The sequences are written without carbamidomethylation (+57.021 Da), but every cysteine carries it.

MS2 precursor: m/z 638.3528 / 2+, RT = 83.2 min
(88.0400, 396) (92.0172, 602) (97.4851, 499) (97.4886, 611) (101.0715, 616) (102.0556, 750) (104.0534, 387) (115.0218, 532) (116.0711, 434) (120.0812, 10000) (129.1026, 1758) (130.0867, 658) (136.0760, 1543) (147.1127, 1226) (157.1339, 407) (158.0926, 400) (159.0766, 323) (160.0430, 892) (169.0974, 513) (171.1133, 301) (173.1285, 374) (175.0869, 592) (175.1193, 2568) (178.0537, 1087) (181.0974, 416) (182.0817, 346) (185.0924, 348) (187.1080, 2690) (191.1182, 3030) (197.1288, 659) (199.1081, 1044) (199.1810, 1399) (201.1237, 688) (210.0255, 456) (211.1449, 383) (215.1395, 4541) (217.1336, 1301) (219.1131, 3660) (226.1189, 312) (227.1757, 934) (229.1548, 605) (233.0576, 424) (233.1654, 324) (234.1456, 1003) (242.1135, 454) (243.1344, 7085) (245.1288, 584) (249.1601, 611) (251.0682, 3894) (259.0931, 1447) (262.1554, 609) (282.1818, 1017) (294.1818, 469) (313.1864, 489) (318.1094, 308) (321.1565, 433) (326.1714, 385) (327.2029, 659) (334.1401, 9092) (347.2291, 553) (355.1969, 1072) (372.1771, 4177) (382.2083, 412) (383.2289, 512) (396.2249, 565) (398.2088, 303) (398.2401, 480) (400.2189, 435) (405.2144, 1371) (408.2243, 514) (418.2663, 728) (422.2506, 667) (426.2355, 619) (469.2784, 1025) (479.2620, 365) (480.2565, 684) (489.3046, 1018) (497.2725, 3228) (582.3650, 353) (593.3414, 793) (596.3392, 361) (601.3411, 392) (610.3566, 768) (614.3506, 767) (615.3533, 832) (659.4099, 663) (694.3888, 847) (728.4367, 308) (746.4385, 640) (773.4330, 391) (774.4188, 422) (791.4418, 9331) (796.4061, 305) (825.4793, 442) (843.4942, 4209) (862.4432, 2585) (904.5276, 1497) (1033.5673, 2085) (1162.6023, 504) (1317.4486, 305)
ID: FADVPSGLAAISK 65% / FADVPSGIAAISK 30%
The I/L forms fit the peaks equally well.
Neutral mass: 1274.691 Da
Marked peaks, assuming the first:
120.0812: F immonium
334.1401: b3
843.4942: y9
219.1131: b2
497.2725: int PSGLAA
191.1182: a2
129.1026: y1-H2O
147.1127: y1
355.1969: int PSGL
489.3046: y5
234.1456: y2
418.2663: y4
422.2506: y9^2
659.4099: y7
130.0867: y1-NH3
746.4385: y8
426.2355: int PSGLA
347.2291: y3
313.1864: int GLAA
242.1135: int PSG
825.4793: y9-H2O
88.0400: D immonium
728.4367: y8-H2O

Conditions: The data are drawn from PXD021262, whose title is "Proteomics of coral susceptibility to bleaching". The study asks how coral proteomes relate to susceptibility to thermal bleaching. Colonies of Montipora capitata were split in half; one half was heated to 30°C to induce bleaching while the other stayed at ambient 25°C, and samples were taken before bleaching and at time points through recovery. Sample details: organism: Montipora capitata; material: coral tissue and skeletal matrix. Enzyme: trypsin. Acquired on Q Exactive with HCD.